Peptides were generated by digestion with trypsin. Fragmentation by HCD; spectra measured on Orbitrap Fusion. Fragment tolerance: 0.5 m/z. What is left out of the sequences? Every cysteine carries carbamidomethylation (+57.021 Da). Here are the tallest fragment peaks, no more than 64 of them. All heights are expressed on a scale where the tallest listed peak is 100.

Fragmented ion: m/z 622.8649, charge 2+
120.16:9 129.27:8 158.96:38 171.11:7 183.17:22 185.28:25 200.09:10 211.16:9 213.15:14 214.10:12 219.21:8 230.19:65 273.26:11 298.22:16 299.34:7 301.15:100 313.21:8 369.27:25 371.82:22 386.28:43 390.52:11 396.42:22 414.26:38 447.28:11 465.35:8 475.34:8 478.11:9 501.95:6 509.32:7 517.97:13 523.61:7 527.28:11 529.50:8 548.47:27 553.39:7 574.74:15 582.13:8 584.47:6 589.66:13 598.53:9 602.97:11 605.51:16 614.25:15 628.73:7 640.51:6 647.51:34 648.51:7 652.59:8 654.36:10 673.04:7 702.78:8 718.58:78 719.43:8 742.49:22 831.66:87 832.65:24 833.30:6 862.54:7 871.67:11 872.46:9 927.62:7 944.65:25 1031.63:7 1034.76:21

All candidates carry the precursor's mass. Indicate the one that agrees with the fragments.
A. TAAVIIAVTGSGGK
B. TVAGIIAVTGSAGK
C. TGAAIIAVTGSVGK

Best fit: C

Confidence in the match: 0.99
Identified fragments: 301.15 = b4 | 831.66 = y9 | 718.58 = y8 | 230.19 = b3 | 386.28 = a5 | 414.26 = b5 | 158.96 = b2 | 647.51 = y7 | 548.47 = y6 | 944.65 = y10 | 832.65 = y9 M+1 | 396.42 = b5-H2O | 614.25 = precursor-H2O++ | 447.28 = y5 | 527.28 = b6 | 273.26 = a4 | 390.52 = y4 | 598.53 = b7 | 719.43 = y8 M+1 | 129.27 = y1-H2O | 509.32 = b6-H2O | 648.51 = y7 M+1 | 927.62 = y10-NH3